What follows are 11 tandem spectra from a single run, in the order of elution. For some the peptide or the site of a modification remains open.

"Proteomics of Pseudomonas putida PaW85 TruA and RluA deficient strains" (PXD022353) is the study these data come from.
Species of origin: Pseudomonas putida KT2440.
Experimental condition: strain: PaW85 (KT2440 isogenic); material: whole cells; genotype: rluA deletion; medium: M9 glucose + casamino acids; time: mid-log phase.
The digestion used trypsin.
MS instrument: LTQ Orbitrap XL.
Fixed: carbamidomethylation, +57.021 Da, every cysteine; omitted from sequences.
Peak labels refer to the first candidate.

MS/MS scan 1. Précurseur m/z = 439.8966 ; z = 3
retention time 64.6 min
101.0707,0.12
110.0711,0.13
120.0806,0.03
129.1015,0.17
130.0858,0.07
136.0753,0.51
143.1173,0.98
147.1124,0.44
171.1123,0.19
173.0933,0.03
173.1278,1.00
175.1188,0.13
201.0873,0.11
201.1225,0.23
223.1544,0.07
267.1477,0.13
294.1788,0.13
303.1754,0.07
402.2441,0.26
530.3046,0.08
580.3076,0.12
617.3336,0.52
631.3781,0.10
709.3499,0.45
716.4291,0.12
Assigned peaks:
175.1188: y1
303.1754: y2
402.2441: y3
530.3046: y4
617.3336: y5
201.1225: b2
173.1278: a2
101.0707: immonium Q
Call: SLAEQTASQVQR (confidence 0.99)

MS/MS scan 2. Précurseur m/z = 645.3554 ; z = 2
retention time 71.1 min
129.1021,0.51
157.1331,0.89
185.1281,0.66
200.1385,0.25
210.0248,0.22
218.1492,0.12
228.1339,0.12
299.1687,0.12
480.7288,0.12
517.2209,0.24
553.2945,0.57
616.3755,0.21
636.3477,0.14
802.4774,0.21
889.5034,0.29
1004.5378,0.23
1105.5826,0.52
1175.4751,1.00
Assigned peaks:
616.3755: y5
802.4774: y7
889.5034: y8
1004.5378: y9
1105.5826: y10
553.2945: y10++
185.1281: b2
129.1021: y1-H2O
157.1331: a2
636.3477: parent-H2O++
Call: ALTDSSVELARK (confidence 0.90)

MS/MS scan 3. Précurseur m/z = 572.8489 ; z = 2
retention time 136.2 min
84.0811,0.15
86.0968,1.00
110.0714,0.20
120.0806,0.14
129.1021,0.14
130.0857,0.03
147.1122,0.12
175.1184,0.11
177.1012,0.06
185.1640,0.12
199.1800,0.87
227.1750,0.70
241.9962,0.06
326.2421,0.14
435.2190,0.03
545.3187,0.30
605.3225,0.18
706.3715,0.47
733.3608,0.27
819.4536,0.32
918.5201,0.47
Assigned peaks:
147.1122: y1
435.2190: y5
605.3225: y7
706.3715: y8
819.4536: y9
918.5201: y10
227.1750: b2
326.2421: b3
129.1021: y1-H2O
130.0857: y1-NH3
199.1800: a2
84.0811: immonium K-NH3
86.0968: immonium L/I
Call: LIVITGLSGSGK (confidence 0.99)

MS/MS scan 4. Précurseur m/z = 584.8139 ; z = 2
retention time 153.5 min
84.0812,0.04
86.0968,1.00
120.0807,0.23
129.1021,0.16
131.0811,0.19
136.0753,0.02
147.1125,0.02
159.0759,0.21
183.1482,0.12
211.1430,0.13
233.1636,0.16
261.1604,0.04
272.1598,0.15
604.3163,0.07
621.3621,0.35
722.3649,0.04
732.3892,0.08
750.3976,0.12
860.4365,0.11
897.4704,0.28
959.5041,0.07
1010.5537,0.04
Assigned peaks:
147.1125: y1
621.3621: y5
750.3976: y6
897.4704: y7
1010.5537: y8
159.0759: b2
272.1598: b3
129.1021: y1-H2O
732.3892: y6-H2O
131.0811: a2
233.1636: LF-CO internal
261.1604: LF internal
84.0812: immonium K-NH3
86.0968: immonium L/I
120.0807: immonium F
136.0753: immonium Y
Call: SALFEPYTLK (confidence 0.99)

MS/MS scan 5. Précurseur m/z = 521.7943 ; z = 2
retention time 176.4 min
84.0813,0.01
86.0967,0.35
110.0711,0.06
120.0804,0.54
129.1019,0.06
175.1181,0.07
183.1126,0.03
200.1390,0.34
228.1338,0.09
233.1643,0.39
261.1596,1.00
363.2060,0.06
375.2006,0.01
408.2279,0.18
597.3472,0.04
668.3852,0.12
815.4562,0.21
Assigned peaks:
175.1181: y1
597.3472: y4
668.3852: y5
815.4562: y6
408.2279: y6++
228.1338: b2
375.2006: b3
200.1390: a2
233.1643: LF-CO internal
261.1596: LF internal
84.0813: immonium K-NH3
86.0967: immonium L/I
120.0804: immonium F
Call: NLFAFFKR (confidence 0.98)

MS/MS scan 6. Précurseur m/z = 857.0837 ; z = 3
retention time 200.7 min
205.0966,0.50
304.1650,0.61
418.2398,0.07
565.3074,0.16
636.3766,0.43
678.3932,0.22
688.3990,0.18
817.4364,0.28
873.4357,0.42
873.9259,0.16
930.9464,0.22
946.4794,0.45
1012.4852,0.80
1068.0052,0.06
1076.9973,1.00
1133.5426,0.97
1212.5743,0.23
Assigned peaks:
688.3990: y6
817.4364: y7
946.4794: y8
873.4357: y15++
930.9464: y16++
1012.4852: y17++
1076.9973: y18++
1133.5426: y19++
205.0966: b2
304.1650: b3
1068.0052: y18-H2O++
Call: FGVLEYDGRDEQTLEESIELAR (confidence 0.90)

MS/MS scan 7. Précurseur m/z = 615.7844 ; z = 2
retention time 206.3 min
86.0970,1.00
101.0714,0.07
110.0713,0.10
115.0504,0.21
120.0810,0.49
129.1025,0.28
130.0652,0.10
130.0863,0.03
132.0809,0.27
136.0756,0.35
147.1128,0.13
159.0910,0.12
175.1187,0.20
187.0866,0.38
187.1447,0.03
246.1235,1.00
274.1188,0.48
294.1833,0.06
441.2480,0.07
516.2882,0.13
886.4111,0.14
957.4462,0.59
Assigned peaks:
147.1128: y1
294.1833: y2
441.2480: y3
886.4111: y7
957.4462: y8
274.1188: b2
129.1025: y1-H2O
130.0863: y1-NH3
246.1235: a2
101.0714: immonium Q
120.0810: immonium F
159.0910: immonium W
Call: SWADMQAFFK (confidence 0.99)

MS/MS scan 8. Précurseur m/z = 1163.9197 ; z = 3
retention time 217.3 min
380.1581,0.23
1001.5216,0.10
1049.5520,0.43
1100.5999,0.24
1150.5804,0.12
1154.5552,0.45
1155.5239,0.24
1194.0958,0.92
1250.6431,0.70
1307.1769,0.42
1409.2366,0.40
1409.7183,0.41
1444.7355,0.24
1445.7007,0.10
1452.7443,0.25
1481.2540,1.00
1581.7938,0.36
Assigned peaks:
1001.5216: y9
1100.5999: y10
1049.5520: y19++
1150.5804: y21++
1194.0958: y22++
1250.6431: y23++
1307.1769: y24++
1409.2366: y26++
1452.7443: y27++
1481.2540: y28++
Call: EAQSLGSGFIISSDGYVLTNNHVVADADEIIVR (confidence 0.90)

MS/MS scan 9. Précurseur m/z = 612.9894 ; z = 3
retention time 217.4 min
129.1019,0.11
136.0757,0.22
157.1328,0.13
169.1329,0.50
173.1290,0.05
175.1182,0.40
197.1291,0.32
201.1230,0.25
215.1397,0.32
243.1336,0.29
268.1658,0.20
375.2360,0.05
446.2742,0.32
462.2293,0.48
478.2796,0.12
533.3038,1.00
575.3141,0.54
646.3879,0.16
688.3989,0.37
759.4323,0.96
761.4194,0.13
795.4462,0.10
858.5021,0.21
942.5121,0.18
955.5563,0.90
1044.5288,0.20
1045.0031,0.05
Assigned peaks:
175.1182: y1
462.2293: y4
575.3141: y5
688.3989: y6
759.4323: y7
858.5021: y8
955.5563: y9
478.2796: y9++
169.1329: PV-CO internal
173.1290: LS-CO internal
197.1291: PV internal
201.1230: LS internal
215.1397: TL internal
268.1658: PVA internal
Call: MQSSSTLFPVALLSAER (confidence 0.90)

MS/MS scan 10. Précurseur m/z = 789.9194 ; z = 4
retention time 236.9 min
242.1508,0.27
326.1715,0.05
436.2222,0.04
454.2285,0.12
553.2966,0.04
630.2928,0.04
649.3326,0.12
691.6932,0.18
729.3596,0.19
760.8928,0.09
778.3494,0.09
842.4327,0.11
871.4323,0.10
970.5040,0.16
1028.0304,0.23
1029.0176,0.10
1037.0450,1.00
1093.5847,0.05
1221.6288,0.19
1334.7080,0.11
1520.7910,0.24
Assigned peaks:
1221.6288: y10
1334.7080: y11
1520.7910: y12
760.8928: y12++
1037.0450: y17++
691.6932: y17+++
1093.5847: y18++
242.1508: b2
871.4323: b9
970.5040: b10
1028.0304: y17-H2O++
326.1715: PLD internal
454.2285: PLDQ internal
553.2966: PLDQV internal
Call: LQPGTATMAVIPLDQVWIDANFKETQLR selected as M+1 (confidence 0.50); or LQPGTATMAVIPLNEVWIDANFKETQLR selected as M+1 (confidence 0.40)
The evidence is split between these peptides.

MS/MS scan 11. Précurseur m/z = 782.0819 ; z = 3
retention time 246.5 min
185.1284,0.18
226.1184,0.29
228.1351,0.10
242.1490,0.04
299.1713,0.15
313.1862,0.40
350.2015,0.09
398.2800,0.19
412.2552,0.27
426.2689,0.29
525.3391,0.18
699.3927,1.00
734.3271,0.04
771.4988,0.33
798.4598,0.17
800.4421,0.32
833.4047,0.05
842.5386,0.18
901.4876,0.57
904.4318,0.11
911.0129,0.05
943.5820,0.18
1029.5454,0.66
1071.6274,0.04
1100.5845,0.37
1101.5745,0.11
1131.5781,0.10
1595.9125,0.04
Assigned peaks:
699.3927: y5
350.2015: y5++
800.4421: y6
901.4876: y7
1029.5454: y8
1100.5845: y9
185.1284: b2
242.1490: b3
734.3271: b7
833.4047: b8
904.4318: b9
1131.5781: b11
226.1184: PQ internal
228.1351: LN internal
299.1713: ALN internal
412.2552: ALNL internal
Call: ALGDDYVVALNLAQTTPQWLR (confidence 0.99)
Probably mixed in: AALGIVPQPLNAEQTAGLVELLK [z=3] - b4 313.1862, b5 426.2689, b6 525.3391, y7 771.4988, y8 842.5386, y9 943.5820